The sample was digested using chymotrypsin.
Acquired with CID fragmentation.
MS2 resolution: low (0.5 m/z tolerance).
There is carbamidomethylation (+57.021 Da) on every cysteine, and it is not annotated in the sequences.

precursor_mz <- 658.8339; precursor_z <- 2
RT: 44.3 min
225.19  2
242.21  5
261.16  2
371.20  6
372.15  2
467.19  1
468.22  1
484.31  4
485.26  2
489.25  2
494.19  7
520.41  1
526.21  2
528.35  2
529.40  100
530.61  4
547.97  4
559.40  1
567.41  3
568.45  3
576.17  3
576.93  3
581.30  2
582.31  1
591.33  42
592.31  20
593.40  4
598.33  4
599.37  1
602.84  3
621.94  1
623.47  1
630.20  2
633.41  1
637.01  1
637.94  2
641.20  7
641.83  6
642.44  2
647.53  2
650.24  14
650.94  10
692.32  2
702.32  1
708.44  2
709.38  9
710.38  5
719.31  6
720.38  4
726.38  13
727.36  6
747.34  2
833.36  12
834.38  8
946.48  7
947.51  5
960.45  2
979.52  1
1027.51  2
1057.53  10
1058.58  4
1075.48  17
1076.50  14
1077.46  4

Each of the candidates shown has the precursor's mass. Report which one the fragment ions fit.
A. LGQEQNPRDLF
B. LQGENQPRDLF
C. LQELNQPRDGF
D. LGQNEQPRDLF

Chosen: C (LQELNQPRDGF). The matched b and y ions number 2 for A, 4 for B, 14 for C and 2 for D.

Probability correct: 0.99
Fragment matches: 494.19 y4 | 591.33 y5 | 719.31 y6 | 833.36 y7 | 946.48 y8 | 1075.48 y9 | 242.21 b2 | 371.20 b3 | 484.31 b4 | 598.33 b5 | 726.38 b6 | 979.52 b8 | 1057.53 y9-H2O | 529.40 y9-H2O²⁺ | 581.30 b5-NH3 | 709.38 b6-NH3 | 372.15 b3+i | 592.31 y5+i | 599.37 b5+i | 710.38 b6-NH3+i | 727.36 b6+i | 947.51 y8+i | 1076.50 y9+i